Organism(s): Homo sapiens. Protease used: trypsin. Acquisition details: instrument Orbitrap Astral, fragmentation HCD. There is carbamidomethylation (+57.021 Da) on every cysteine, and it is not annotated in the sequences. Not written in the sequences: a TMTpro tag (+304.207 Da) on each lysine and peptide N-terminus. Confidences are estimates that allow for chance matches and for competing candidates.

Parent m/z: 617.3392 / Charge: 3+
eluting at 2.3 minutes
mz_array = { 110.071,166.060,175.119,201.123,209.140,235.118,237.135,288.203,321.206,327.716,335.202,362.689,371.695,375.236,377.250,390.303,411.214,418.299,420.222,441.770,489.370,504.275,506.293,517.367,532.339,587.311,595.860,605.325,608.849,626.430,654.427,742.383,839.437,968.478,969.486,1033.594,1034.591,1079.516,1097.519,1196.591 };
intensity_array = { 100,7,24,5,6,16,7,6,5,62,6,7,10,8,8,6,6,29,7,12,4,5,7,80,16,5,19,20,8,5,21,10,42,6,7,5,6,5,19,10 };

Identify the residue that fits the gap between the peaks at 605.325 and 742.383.
The spacing of 137.058 matches histidine (H), whose residue mass is 137.059.

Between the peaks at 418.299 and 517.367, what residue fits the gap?
Observed difference: 99.068. Matching residue: valine (V). Residue mass: 99.068.

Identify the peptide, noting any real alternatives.
* LVHVEEPHTETVR 0.99

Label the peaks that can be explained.
110.07: imm. H
517.37: b2
327.72: b3++
839.44: y7
418.30: b1
175.12: y1
654.43: b3
605.33: y5
1097.52: y9
235.12: internal PH
441.77: b5++
371.70: y6++
742.38: y6
1196.59: y10
377.25: b4++
375.24: y3
506.29: b6++
420.22: y7++
237.14: internal VH
362.69: y6-H2O++
969.49: y8 13C
390.30: a1
968.48: y8
209.14: internal VH-CO
411.21: y7-H2O++
1079.52: y9-H2O
626.43: a3
504.28: y4
201.12: internal TV
587.31: y5-H2O
489.37: a2

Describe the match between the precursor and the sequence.
Expected m/z 617.3412; deviation -3.3 ppm.

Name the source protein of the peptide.
Alpha-2-macroglobulin (A2M, P01023), residues 720 to 732.

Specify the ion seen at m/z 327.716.
m/z 327.716 = b3++; the first 3 residues (LVH), charge 2+.

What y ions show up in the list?
y1, y3, y4, y5, y6, y7, y8, y9 and y10.